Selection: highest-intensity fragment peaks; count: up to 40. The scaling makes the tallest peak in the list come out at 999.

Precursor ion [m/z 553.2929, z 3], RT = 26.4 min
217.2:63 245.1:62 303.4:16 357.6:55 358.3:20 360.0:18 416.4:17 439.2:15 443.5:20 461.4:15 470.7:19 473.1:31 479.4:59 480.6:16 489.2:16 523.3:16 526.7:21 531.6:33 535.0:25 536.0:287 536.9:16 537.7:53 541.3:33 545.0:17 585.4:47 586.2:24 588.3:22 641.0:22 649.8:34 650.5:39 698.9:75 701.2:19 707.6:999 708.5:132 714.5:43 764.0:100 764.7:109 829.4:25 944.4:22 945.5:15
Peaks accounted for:
714.5	y6
479.4	y8(2+)
536.0	y9(2+)
585.4	y10(2+)
649.8	y11(2+)
707.6	y12(2+)
764.0	y13(2+)
245.1	b2
489.2	b4
588.3	b5
944.4	b8
641.0	y11-H2O(2+)
217.2	a2
945.5	b8+i
Candidates, best first: {"MIDEVIKDPSNIQR": "confident, 99%"}
Molecular formula: C70H120N20O24S
Monoisotopic mass: 1656.8505 Da
Precursor mass error: +3.8 ppm
Intensity explained: 67%
Protein: Stress-induced protein sti1, putative (Tb05.26K5.210, Q57ZX0)
Location: 157-170
Taxon: Trypanosoma brucei
Order not fixed by the main ion series: K7-D8, P9-R14

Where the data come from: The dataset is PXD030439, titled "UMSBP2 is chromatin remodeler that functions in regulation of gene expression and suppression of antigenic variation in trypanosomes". The specimen is from Trypanosoma brucei. Conditions of this sample: material: cell lysate; treatment: affinity pull-down with TbUMSBP2 bait; extract: high-salt eluate, SDS-PAGE gel band, tryptic digest. Cleavage enzyme: trypsin. The peptide ions were fragmented by CID; the mass spectrometer was LTQ Orbitrap. Fragments were measured at unit resolution, so match them within 0.5 m/z.